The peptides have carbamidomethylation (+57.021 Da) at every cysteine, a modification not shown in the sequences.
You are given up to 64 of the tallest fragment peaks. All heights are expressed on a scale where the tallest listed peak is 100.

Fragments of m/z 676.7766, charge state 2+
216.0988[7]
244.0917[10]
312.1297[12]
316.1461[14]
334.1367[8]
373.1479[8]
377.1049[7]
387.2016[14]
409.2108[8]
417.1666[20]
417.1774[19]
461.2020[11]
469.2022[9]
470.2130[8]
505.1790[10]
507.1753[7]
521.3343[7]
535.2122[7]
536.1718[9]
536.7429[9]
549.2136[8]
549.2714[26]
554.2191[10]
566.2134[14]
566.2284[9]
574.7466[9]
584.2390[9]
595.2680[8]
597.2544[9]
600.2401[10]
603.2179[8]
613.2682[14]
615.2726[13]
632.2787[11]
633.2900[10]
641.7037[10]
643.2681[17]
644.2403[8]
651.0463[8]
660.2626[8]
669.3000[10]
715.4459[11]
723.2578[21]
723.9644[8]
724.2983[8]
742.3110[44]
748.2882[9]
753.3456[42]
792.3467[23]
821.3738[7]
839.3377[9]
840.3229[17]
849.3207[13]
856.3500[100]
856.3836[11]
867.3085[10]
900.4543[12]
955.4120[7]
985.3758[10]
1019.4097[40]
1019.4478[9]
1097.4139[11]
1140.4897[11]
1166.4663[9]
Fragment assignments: 613.27 [y4], 742.31 [y5 +E], 856.35 [y6 +N], 1019.41 [y7 +Y], 1166.47 [y8 +F], 334.14 [b3 +EGF], 549.27 [y4-CH4SO], 724.30 [y5-H2O], 955.41 [y7-CH4SO], 723.26 [b6-NH3], 554.22 [internal FYNE]
Ranked matches: {"EGFYNEYM[+15.9949]QR": "90%"}
Calculated mass: 1351.5503 Da | Error: -8.6 ppm | Backbone bonds with an ion: 5 of 9 | Neutral mass: 1351.539 Da | Stretches of unproven order: E1-G2, Y7-R10

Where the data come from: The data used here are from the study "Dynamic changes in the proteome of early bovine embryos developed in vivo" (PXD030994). Taxon: Bos taurus. The study follows proteome changes across preimplantation development of bovine embryos produced in vivo in superovulated, inseminated donor cows. Pools of embryos at successive stages (8-12 cell, morula, compact morula, blastocyst in these runs) were compared by label-free spectral counting, with pairwise comparisons between consecutive stages. Experimental condition: strain: Holstein (donor dams); material: pooled embryos; setting: developed in vivo; time: blastocyst. Digestion of the proteins employed trypsin. Acquisition was done on timsTOF Pro.